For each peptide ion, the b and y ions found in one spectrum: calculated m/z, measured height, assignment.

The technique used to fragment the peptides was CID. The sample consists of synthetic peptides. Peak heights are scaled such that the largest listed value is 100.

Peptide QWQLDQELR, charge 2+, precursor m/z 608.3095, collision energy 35
175.119 = 4 (y1+)
273.156 = 1 (y4++)
288.203 = 20 (y2+)
315.145 = 11 (b2+)
417.246 = 23 (y3+)
443.204 = 7 (b3+)
451.241 = 20 (y7++)
544.280 = 3 (y8++)
545.304 = 40 (y4+)
556.288 = 5 (b4+)
660.331 = 100 (y5+)
671.315 = 6 (b5+)
773.415 = 62 (y6+)
799.373 = 1 (b6+)
901.474 = 28 (y7+)
928.416 = 4 (b7+)
1041.500 = 3 (b8+)
1087.553 = 1 (y8+)

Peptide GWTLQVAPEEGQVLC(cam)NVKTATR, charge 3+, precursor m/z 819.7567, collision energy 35
244.108 = 3 (b2+)
276.167 = 1 (y2+)
338.211 = 1 (y6++)
345.156 = 6 (b3+)
347.204 = 1 (y3+)
395.233 = 1 (y7++)
448.251 = 1 (y4+)
458.240 = 4 (b4+)
576.346 = 1 (y5+)
586.298 = 6 (b5+)
645.353 = 2 (y11++)
675.415 = 2 (y6+)
685.367 = 31 (b6+)
738.385 = 14 (y13++)
756.404 = 20 (b7+)
789.458 = 6 (y7+)
851.433 = 100 (y15++)
853.457 = 2 (b8+)
936.486 = 77 (y17++)
949.488 = 1 (y8+)
982.499 = 1 (b9+)
1005.509 = 1 (b18++)
1056.033 = 1 (b19++)
1057.057 = 8 (y19++)
1062.572 = 1 (y9+)
1091.552 = 1 (b20++)
1142.076 = 1 (b21++)
1161.641 = 1 (y10+)
1168.563 = 1 (b11+)
1200.621 = 1 (y21++)
1289.699 = 1 (y11+)
1296.622 = 1 (b12+)
1346.721 = 1 (y12+)
1395.690 = 1 (b13+)
1475.763 = 1 (y13+)
1701.859 = 1 (y15+)
1772.896 = 1 (y16+)

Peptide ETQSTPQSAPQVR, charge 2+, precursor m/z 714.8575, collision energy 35
231.098 = 1 (b2+)
274.187 = 1 (y2+)
329.188 = 1 (y6++)
359.156 = 2 (b3+)
393.217 = 1 (y7++)
402.246 = 1 (y3+)
441.743 = 2 (y8++)
446.188 = 1 (b4+)
492.267 = 1 (y9++)
499.299 = 68 (y4+)
547.236 = 11 (b5+)
570.336 = 9 (y5+)
599.812 = 6 (y11++)
644.289 = 1 (b6+)
657.368 = 9 (y6+)
772.347 = 1 (b7+)
785.426 = 1 (y7+)
859.379 = 2 (b8+)
882.479 = 100 (y8+)
930.416 = 20 (b9+)
983.527 = 7 (y9+)
1027.469 = 1 (b10+)
1070.559 = 7 (y10+)
1155.528 = 1 (b11+)
1198.617 = 1 (y11+)
1254.596 = 3 (b12+)